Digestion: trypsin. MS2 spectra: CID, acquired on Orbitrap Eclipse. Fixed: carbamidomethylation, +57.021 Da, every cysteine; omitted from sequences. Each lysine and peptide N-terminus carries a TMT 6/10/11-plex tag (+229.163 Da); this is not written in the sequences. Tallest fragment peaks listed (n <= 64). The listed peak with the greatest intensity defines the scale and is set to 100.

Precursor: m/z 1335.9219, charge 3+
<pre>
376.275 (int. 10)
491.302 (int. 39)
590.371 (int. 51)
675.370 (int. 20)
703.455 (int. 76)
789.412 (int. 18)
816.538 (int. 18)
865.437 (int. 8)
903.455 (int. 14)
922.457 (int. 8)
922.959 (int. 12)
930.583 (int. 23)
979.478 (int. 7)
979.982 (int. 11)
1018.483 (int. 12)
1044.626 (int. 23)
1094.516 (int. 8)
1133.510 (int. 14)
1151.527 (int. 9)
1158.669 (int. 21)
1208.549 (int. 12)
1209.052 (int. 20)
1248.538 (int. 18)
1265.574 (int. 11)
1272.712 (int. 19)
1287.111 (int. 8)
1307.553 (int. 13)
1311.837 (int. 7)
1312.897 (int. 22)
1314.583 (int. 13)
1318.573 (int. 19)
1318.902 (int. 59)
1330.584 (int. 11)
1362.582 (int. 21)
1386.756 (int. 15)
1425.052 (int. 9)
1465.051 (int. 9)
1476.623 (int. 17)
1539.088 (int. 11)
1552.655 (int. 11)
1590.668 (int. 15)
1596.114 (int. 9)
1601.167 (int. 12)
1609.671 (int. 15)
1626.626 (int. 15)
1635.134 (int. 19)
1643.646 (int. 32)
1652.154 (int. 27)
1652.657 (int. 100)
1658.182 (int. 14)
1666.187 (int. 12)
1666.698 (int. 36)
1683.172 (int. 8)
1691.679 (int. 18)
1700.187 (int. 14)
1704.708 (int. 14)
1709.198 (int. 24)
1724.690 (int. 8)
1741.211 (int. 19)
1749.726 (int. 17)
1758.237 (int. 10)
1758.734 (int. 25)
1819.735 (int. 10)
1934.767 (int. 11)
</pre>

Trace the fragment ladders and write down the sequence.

The neutral mass calculated from the precursor m/z 1335.9219 and charge 3+ is 4004.744 Da.

y ladder, read from the C-terminal end, beginning with water plus a proton (19.018):
y1 376.275: +357.257 = K(+229.16)
y2 491.302: +115.027 = D
y3 590.371: +99.069 = V
y4 703.455: +113.084 = L/I
y5 816.538: +113.083 = L/I
y6 930.583: +114.045 = N
y7 1044.626: +114.043 = N
y8 1158.669: +114.043 = N
y9 1272.712: +114.043 = N
y10 1386.756: +114.044 = N
From the last y ion to the intact peptide (MH+): 2619.00 = an unread stretch

Stepping through the b ions from the N-terminus, beginning from a proton (1.007):
b? 675.370: +674.363 = an unread stretch
b? 789.412: +114.042 = N
b? 903.455: +114.043 = N
b? 1018.483: +115.028 = D
b? 1133.510: +115.027 = D
b? 1248.538: +115.028 = D
b? 1362.582: +114.044 = N
b? 1476.623: +114.041 = N
b? 1590.668: +114.045 = N
b? 1704.708: +114.040 = N
b? 1819.735: +115.027 = D
b? 1934.767: +115.032 = D

Joining the ladders at b 1934.767 and y 1386.756: 685.24 = an unread stretch

Result: [674.363 Da]NNDDDNNNNDD[685.24 Da]NNNNNLLVDK, incomplete where a mass is shown. Any L could be I.

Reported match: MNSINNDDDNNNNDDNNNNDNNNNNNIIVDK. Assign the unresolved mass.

The gap of 674.363 is [TMT6plex]-MNSI, calculated 674.362.
The gap of 685.24 is NNNNDN, calculated 685.242.
The whole peptide comes to 4004.743 Da, against 4004.744 measured.

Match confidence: confident, 99%
Labelled peaks: 376.275 (y1), 491.302 (y2), 590.371 (y3), 675.370 (b4), 703.455 (y4), 789.412 (b5), 816.538 (y5), 865.437 (y13 2+), 903.455 (b6), 922.457 (y14 2+), 922.959 (y14 2+ 13C), 930.583 (y6), 979.478 (y15 2+), 979.982 (y15 2+ 13C), 1018.483 (b7), 1044.626 (y7), 1133.510 (b8), 1151.527 (y18 2+), 1158.669 (y8), 1208.549 (y19 2+), 1209.052 (y19 2+ 13C), 1248.538 (b9), 1265.574 (y20 2+), 1272.712 (y9), 1362.582 (b10), 1386.756 (y10), 1476.623 (b11), 1590.668 (b12), 1666.187 (y27 2+), 1666.698 (y27 2+ 13C), 1704.708 (b13), 1819.735 (b14), 1934.767 (b15)